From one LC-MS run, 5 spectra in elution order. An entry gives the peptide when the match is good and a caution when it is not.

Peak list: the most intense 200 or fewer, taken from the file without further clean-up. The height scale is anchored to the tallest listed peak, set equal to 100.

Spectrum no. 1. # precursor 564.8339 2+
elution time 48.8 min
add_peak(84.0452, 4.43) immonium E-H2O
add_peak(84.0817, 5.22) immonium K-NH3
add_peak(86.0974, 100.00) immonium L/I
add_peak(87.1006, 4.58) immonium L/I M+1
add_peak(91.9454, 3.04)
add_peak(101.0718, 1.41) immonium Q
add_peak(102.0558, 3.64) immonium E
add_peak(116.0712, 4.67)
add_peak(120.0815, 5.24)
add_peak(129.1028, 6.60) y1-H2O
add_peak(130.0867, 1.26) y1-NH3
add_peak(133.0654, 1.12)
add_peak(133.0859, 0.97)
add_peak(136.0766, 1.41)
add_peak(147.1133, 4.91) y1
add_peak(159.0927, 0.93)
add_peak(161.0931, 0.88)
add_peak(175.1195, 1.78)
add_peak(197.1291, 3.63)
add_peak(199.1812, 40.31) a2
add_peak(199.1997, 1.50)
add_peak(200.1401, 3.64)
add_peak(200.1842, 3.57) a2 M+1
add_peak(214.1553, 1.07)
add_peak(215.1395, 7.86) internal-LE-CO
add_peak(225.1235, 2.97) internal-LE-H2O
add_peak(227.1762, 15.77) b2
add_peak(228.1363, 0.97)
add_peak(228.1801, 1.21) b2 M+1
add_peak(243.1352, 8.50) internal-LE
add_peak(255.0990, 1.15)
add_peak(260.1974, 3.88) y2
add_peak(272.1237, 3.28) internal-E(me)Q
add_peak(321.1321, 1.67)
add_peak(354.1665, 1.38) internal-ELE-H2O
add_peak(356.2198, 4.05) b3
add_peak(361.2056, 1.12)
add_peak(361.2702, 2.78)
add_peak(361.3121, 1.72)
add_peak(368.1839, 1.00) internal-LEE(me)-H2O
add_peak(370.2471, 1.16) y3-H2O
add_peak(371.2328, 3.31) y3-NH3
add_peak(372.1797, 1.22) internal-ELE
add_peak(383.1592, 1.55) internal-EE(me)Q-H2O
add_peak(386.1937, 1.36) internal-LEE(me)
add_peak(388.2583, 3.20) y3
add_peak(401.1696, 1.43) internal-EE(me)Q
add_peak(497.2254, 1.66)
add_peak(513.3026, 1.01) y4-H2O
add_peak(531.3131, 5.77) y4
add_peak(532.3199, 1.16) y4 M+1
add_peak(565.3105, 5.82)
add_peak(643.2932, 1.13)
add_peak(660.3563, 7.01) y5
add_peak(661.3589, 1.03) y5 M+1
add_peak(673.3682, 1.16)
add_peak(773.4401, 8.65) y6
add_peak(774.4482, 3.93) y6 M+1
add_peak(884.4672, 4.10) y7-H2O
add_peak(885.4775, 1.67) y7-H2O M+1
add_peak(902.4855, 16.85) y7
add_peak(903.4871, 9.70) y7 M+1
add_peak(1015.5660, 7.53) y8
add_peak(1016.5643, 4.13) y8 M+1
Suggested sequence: ILELEE(me)QLK (0.90)

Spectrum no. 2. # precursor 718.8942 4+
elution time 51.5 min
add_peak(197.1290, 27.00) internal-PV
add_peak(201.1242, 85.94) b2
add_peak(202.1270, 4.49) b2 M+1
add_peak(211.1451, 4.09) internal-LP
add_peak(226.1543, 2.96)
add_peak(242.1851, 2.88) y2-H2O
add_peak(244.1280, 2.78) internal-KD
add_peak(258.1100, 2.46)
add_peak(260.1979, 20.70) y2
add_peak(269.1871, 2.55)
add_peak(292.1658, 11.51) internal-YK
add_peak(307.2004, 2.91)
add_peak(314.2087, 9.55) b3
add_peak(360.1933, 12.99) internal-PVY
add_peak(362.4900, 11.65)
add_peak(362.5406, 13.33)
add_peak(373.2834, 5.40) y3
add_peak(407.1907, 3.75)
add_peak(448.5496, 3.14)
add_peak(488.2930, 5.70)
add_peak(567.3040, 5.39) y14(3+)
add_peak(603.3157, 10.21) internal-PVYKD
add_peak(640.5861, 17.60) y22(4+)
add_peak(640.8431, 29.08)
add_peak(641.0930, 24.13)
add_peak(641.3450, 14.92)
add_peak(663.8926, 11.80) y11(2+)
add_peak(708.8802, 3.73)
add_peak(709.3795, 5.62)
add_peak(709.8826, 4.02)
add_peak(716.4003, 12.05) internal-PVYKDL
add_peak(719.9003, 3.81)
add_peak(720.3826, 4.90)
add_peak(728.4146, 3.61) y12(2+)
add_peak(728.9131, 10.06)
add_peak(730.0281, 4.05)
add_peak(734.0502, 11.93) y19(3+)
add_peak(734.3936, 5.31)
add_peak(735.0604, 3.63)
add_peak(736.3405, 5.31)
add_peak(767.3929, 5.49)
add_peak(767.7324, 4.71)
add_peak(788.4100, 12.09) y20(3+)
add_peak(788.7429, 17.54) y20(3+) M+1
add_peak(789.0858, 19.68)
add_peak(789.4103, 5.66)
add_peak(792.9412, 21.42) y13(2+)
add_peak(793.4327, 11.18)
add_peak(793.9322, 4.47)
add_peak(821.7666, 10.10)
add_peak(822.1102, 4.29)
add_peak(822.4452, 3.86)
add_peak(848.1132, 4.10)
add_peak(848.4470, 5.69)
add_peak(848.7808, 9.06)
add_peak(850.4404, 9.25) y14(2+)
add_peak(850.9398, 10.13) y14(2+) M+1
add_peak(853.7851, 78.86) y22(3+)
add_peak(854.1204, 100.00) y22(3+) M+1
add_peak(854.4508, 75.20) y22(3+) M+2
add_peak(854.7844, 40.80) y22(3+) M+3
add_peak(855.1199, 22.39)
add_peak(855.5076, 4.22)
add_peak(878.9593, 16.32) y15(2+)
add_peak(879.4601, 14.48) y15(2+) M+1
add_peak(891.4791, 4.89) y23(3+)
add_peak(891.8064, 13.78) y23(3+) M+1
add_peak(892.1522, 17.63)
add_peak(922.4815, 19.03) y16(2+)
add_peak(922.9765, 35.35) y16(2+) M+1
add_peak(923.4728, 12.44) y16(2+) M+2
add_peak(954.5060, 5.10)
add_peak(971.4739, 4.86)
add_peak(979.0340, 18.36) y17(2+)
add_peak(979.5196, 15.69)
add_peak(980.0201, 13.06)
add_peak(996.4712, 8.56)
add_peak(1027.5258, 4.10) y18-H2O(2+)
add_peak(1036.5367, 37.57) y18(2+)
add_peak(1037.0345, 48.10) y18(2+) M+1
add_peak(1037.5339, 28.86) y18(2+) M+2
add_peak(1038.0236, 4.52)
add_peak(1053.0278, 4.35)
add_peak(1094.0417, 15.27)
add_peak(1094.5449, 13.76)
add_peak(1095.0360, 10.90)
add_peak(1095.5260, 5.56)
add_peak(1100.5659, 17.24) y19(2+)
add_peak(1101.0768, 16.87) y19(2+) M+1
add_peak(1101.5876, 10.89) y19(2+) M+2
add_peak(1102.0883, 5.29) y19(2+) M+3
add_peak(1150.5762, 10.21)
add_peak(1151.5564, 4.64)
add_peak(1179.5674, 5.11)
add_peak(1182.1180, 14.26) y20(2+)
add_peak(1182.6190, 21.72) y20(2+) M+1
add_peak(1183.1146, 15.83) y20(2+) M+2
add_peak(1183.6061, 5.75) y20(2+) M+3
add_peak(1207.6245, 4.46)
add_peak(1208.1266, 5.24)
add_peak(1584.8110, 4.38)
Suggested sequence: SLLPVYKDLSGN(deam)EESKRPENLEILK (0.95)

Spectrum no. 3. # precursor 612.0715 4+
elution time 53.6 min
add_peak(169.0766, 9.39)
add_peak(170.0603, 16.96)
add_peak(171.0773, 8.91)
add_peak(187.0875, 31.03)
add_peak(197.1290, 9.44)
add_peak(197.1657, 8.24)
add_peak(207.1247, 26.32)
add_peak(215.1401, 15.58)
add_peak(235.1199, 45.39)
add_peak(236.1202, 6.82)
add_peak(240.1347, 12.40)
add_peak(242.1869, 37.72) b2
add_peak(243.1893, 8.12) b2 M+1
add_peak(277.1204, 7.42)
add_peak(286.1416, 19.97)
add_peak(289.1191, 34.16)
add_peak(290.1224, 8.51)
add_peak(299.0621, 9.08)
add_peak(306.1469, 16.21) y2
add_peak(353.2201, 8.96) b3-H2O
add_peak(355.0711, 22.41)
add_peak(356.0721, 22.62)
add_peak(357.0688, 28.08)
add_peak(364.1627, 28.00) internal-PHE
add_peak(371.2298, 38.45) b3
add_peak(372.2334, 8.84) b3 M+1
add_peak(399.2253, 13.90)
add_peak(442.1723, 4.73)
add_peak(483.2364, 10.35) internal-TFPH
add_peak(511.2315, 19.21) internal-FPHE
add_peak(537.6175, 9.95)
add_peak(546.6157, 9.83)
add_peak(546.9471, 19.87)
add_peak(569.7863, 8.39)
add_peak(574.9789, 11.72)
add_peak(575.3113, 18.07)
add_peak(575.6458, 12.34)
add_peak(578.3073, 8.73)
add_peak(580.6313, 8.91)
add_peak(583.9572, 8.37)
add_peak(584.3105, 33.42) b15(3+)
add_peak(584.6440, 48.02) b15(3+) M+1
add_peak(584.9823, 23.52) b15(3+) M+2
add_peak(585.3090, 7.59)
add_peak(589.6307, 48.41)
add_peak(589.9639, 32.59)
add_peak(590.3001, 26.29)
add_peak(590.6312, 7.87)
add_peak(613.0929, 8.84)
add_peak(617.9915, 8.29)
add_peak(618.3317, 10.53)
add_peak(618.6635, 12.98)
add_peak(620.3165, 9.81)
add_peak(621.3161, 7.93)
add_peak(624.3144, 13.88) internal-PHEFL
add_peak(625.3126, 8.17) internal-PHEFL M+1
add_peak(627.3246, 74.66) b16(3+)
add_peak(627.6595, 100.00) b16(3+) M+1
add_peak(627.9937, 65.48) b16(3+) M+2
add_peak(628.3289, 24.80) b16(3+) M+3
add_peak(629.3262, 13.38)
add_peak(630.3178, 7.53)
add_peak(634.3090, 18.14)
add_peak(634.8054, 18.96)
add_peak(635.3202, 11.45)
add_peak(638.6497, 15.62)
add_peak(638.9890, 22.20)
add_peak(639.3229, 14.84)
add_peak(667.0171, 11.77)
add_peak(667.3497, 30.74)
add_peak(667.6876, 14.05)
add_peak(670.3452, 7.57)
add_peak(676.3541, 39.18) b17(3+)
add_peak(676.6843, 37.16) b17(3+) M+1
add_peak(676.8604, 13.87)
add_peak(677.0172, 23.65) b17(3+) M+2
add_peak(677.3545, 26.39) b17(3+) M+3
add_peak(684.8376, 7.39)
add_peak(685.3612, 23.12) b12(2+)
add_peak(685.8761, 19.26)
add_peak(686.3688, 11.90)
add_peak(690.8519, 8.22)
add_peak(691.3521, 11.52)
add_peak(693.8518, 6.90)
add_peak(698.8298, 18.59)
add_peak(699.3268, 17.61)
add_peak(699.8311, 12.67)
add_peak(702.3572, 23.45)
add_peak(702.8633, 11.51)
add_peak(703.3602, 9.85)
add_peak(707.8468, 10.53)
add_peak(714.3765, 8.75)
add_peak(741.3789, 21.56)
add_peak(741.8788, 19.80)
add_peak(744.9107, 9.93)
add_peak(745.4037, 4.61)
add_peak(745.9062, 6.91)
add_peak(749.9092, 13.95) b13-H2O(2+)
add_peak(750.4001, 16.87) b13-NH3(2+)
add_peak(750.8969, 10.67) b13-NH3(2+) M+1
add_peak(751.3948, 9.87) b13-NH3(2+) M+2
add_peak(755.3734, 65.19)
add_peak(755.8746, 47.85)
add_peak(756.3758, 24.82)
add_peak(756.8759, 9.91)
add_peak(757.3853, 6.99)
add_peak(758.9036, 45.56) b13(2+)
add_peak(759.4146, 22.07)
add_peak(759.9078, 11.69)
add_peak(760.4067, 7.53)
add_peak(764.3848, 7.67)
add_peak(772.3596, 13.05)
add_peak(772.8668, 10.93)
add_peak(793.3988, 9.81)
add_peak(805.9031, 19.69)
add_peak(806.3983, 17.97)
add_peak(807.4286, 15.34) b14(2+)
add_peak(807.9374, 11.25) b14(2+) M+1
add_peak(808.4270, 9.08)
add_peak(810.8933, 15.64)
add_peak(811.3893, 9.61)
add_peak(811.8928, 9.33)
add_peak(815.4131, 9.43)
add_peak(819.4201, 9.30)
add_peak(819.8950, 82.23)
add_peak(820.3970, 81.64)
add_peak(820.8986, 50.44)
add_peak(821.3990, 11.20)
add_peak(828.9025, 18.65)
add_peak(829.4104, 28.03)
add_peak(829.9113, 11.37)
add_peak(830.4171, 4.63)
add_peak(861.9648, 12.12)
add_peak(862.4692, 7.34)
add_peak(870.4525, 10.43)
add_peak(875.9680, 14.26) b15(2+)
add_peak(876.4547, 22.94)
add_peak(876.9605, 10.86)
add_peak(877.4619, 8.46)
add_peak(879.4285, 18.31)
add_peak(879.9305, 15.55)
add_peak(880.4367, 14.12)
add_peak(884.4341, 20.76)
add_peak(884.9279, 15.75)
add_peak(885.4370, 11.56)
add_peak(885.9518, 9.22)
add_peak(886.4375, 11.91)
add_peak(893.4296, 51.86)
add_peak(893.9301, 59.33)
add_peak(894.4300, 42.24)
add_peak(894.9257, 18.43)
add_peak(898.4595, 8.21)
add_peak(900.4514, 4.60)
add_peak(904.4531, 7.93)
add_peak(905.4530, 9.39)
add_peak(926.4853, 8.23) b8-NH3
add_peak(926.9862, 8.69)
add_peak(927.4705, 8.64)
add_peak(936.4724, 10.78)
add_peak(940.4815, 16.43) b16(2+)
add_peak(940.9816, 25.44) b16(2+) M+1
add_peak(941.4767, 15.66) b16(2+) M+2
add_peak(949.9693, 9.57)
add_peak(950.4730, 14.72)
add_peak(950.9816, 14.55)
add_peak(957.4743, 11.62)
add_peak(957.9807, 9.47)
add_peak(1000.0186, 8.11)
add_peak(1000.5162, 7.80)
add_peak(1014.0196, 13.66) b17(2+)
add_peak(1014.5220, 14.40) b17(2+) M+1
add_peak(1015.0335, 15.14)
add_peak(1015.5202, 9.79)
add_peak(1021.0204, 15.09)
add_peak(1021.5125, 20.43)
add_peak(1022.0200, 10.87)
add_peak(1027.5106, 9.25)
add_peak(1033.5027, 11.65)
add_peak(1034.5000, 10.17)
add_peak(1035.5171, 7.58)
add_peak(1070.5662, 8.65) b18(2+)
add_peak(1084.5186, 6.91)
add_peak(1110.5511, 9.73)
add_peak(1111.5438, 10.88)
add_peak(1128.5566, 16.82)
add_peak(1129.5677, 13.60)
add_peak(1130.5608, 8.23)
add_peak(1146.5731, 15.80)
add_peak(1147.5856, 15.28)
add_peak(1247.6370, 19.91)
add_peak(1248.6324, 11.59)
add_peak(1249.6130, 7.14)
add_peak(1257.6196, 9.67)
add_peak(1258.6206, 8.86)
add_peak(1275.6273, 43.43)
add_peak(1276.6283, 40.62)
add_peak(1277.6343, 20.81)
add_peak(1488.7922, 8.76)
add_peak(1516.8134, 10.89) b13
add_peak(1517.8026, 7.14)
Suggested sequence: IKELESSRPVETFPHEFLWT (0.80)

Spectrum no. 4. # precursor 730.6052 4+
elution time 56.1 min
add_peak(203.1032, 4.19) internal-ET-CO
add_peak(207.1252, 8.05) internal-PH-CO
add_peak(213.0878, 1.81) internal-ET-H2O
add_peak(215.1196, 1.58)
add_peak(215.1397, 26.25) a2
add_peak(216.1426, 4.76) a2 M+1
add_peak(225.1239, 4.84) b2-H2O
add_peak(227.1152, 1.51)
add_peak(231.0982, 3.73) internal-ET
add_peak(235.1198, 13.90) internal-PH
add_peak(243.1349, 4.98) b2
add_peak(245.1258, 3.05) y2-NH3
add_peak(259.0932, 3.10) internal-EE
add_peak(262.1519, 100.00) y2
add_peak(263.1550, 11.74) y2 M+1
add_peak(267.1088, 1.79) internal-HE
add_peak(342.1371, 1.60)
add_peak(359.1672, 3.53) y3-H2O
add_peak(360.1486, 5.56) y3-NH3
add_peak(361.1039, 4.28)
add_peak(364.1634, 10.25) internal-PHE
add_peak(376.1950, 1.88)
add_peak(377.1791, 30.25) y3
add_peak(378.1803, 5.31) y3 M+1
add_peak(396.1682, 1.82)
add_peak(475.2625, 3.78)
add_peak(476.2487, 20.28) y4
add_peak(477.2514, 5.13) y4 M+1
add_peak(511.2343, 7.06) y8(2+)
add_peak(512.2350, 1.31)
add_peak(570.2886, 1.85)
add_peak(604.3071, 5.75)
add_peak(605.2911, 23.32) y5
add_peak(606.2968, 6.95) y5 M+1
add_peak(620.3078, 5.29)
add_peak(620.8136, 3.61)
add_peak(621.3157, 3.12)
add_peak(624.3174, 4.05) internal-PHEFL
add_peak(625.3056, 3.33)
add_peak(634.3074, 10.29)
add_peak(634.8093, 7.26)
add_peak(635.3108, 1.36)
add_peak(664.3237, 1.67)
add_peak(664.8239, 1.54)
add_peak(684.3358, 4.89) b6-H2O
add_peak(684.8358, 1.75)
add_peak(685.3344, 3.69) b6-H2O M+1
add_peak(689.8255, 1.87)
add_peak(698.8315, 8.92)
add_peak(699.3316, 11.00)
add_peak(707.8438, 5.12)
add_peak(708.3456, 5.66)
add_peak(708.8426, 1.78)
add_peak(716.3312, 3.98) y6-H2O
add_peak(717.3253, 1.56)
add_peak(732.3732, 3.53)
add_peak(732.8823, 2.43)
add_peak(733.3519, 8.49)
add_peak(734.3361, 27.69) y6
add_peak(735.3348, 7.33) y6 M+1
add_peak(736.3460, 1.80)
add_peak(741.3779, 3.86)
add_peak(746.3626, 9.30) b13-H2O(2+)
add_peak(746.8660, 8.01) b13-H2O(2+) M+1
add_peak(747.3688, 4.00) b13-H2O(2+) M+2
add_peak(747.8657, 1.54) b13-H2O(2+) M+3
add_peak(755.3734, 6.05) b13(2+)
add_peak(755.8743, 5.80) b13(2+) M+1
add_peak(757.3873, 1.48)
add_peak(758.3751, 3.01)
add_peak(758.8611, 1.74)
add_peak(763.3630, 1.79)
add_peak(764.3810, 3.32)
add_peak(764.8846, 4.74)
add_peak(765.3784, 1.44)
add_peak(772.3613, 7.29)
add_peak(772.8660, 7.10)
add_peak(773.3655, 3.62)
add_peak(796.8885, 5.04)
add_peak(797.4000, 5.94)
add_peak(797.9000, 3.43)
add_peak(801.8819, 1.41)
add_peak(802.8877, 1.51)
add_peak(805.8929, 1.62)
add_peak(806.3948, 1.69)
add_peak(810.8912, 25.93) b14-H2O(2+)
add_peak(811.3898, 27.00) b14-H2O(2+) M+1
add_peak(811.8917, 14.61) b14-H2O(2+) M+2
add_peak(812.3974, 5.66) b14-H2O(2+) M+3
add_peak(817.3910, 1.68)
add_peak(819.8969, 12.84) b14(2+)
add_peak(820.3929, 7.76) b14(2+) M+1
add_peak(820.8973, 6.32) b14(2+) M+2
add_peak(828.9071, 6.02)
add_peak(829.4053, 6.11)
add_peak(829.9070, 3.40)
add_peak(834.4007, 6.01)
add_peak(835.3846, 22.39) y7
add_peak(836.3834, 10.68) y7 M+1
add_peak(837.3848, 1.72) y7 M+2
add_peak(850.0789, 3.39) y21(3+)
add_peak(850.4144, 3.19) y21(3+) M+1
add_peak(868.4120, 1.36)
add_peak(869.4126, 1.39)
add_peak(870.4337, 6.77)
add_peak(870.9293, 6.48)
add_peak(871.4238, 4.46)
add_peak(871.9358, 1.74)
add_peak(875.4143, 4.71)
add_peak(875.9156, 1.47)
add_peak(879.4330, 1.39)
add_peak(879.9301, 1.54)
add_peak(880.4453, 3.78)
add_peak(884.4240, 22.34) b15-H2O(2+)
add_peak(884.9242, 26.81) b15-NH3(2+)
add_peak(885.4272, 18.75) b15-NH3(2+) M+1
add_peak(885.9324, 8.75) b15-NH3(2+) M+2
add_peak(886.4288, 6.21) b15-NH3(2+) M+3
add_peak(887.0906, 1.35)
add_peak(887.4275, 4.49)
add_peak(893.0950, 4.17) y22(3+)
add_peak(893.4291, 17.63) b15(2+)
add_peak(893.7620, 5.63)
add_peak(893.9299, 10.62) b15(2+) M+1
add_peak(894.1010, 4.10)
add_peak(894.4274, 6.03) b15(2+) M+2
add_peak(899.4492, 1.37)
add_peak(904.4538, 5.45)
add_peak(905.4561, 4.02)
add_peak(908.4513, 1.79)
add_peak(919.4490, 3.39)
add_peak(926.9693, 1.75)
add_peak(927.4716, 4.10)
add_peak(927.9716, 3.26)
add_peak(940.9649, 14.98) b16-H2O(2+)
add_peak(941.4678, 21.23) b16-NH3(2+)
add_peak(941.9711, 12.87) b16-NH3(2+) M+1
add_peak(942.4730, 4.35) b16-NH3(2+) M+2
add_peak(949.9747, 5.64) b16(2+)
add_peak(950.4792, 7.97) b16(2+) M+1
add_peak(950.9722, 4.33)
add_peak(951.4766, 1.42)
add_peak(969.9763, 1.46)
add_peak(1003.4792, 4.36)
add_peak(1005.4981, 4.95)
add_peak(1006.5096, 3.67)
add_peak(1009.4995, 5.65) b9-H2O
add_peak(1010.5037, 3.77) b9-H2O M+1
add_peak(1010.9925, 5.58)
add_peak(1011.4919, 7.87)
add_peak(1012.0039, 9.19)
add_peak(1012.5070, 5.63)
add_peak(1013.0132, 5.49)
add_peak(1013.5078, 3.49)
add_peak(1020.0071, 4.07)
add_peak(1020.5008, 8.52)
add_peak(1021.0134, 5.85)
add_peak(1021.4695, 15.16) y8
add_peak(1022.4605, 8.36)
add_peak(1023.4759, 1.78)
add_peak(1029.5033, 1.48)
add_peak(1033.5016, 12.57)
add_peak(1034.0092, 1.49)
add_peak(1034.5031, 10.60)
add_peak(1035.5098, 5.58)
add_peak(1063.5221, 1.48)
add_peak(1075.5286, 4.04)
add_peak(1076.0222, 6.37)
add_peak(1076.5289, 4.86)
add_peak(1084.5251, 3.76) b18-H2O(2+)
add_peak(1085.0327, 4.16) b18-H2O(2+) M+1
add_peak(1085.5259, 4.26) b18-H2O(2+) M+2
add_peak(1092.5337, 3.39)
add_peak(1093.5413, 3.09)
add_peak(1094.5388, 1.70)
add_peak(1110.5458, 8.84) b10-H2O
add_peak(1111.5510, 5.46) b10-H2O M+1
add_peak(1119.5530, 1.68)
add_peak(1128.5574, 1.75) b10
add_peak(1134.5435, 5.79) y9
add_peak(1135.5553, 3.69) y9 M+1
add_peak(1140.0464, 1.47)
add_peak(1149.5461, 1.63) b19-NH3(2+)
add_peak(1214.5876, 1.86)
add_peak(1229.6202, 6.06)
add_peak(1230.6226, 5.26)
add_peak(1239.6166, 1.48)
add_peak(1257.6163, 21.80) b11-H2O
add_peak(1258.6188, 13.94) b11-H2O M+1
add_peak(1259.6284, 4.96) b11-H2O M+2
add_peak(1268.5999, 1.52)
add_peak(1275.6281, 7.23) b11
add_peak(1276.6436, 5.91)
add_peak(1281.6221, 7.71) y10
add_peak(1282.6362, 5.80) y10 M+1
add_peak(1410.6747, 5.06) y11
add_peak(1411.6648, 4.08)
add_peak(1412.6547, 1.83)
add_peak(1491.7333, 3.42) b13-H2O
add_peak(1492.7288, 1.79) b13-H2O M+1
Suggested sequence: ELESSRPVETFPHEFLWTEEVN(deam)SR (0.99)

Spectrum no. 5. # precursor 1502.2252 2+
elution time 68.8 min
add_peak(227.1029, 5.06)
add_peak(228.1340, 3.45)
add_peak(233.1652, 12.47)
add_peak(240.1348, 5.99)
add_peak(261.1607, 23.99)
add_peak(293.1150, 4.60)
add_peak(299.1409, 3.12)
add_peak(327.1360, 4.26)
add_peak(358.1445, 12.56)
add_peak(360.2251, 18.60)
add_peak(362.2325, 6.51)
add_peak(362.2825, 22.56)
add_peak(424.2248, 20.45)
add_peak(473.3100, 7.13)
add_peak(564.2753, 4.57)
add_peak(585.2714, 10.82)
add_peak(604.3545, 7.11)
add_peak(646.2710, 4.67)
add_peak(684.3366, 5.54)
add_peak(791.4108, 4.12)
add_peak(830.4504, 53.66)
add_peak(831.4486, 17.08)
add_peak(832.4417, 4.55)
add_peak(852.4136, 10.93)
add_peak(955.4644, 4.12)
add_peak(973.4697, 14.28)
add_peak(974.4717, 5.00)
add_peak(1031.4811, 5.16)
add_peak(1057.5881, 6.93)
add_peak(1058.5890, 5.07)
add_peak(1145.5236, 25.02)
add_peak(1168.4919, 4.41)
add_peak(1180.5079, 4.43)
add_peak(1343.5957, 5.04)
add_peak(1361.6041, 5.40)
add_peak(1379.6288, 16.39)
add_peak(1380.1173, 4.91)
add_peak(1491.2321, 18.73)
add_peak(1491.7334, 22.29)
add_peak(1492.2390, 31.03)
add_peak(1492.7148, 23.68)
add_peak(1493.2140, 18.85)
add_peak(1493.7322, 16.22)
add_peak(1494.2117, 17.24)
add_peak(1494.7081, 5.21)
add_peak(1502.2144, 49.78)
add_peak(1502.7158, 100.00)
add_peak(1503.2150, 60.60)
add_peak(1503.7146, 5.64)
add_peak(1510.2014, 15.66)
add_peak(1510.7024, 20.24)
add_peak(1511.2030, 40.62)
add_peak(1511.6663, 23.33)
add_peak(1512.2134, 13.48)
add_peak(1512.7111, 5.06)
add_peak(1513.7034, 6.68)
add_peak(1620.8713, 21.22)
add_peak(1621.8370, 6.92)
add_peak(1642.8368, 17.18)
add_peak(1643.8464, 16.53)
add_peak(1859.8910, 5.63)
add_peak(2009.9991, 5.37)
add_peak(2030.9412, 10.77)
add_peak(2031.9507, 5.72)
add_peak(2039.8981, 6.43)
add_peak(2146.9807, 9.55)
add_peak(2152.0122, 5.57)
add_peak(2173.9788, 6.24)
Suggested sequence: no peptide assigned

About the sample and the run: The analysed material came from Dictyostelium discoideum. The protease here was trypsin. Recorded with HCD fragmentation (instrument: Q Exactive).